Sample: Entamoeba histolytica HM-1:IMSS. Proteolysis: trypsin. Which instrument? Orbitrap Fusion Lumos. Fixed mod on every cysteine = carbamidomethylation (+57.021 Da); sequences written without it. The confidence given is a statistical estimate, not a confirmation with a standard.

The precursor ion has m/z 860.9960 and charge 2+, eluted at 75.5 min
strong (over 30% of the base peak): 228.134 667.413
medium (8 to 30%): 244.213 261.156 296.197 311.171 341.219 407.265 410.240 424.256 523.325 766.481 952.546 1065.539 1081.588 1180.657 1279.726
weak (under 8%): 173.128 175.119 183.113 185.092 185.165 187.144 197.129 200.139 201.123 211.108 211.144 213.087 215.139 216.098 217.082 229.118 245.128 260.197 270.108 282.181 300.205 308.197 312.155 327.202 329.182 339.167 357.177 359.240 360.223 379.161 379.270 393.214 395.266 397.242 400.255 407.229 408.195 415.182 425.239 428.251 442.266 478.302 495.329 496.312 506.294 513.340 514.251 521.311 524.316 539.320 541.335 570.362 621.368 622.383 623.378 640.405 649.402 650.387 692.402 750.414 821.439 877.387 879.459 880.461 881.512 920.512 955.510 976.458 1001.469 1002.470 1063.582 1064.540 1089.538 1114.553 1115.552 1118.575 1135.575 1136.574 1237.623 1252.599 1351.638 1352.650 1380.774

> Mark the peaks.
| m/z | ion |
|---|---|
| 173.13 | int TV-CO |
| 183.11 | int TV-H2O |
| 187.14 | int LT-CO |
| 197.13 | int VP |
| 200.14 | a(2) |
| 201.12 | int TV |
| 211.11 | b(2)-NH3 |
| 211.14 | int PL |
| 215.14 | int LT |
| 228.13 | b(2) |
| 229.12 | int VE |
| 261.16 | y(2) |
| 308.20 | int PPL |
| 311.17 | int NLT-H2O |
| 312.16 | int DVP |
| 327.20 | int LVN |
| 329.18 | int NLT |
| 341.22 | b(3) |
| 360.22 | y(3) |
| 407.27 | int VPPL |
| 415.18 | int VEAD |
| 424.26 | b(4)-H2O |
| 425.24 | b(4)-NH3 |
| 428.25 | int NLTV |
| 442.27 | b(4) |
| 513.34 | a(5) |
| 521.31 | int PPLVN |
| 523.33 | b(5)-H2O |
| 541.34 | b(5) |
| 570.36 | y(5) |
| 623.38 | b(6)-NH3 |
| 640.41 | b(6) |
| 650.39 | y(6)-NH3 |
| 667.41 | y(6) |
| 766.48 | y(7) |
| 881.51 | y(8) |
| 952.55 | y(9) |
| 955.51 | b(9) |
| 1063.58 | y(10)-H2O |
| 1081.59 | y(10) |
| 1180.66 | y(11) |
| 1279.73 | y(12) |
| 1380.77 | y(13) |

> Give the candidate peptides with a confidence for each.
1. LNLTVVEADVPPLVNK: 99%
Probably mixed in: VDSHTVTFNLIDTAGQEEYVALR (3+), giving y(1) 175.12, y(3) 359.24, y(5) 621.37, y(6) 750.41, y(7) 879.46, b(9) 1001.47, y(9) 1064.54, b(10) 1114.55, y(10) 1135.58